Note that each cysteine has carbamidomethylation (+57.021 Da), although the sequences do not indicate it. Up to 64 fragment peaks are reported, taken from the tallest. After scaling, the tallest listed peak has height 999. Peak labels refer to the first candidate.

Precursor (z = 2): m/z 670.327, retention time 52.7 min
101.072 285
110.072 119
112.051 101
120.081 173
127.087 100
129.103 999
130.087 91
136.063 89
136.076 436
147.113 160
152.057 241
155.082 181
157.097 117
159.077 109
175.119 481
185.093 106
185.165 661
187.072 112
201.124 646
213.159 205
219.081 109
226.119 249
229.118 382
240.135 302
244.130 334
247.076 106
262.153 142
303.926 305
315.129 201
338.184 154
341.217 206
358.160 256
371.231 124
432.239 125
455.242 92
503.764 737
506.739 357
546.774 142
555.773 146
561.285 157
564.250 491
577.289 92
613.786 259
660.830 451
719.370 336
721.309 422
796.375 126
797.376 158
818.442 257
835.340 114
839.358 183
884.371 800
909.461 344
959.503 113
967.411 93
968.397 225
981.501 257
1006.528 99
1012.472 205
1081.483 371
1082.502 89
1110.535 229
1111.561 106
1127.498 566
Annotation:
ion	m/z
y1	175.119
y3	432.239
y4	561.285
y5	721.309
y6	884.371
y7	1012.472
y7 2+	506.739
y8	1127.498
y8 2+	564.250
y9 2+	613.786
b2	213.159
a2	185.165
imm. Y	136.076
Matches: {"LVDKYCEAWR": "99%"}
Elemental formula: C60H90N16O17S
Calculated monoisotopic mass: 1338.6391 Da
Explained intensity: 31%
Cleavages seen: 8 of 9
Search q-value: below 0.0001
Protein: Collagen alpha-1(XV) chain (Col15a1, O35206)
Position in protein: 1313-1322
Observed mass: 1338.639 Da
Residues whose order the peaks leave open: A8-W9

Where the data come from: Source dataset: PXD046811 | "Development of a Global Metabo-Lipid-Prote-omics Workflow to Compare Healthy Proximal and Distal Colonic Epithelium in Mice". Sample species: Mus musculus. Sample details: genotype: wild type; health: healthy. Digestion of the proteins employed trypsin. The mass spectrometer used was Q Exactive HF-X, with HCD as the fragmentation method.